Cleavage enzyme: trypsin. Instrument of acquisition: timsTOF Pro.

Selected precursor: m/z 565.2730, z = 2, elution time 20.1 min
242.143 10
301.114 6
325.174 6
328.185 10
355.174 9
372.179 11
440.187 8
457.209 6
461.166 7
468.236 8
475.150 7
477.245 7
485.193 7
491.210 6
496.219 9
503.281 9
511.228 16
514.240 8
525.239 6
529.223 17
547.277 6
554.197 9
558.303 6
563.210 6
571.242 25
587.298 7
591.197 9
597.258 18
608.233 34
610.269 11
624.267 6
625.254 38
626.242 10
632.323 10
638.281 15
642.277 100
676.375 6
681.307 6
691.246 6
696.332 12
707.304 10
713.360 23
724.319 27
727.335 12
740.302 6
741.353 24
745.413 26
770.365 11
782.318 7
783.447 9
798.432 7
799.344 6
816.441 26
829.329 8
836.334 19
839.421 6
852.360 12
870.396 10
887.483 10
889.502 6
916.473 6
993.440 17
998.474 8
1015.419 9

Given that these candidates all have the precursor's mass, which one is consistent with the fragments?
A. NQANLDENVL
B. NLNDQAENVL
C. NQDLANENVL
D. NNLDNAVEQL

Answer: D
How many b and y ions match? 0 for A, 1 for B, 0 for C and 5 for D.

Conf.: 95%
Peak identities:
ion	m/z
b4	457.21
b5	571.24
b6	642.28
b7	741.35
b8	870.40
y3-NH3	372.18
y7-H2O	770.37
y9-NH3	998.47
b6-H2O	624.27
b6-NH3	625.25
b7-NH3	724.32
a7	713.36
internal DNA	301.11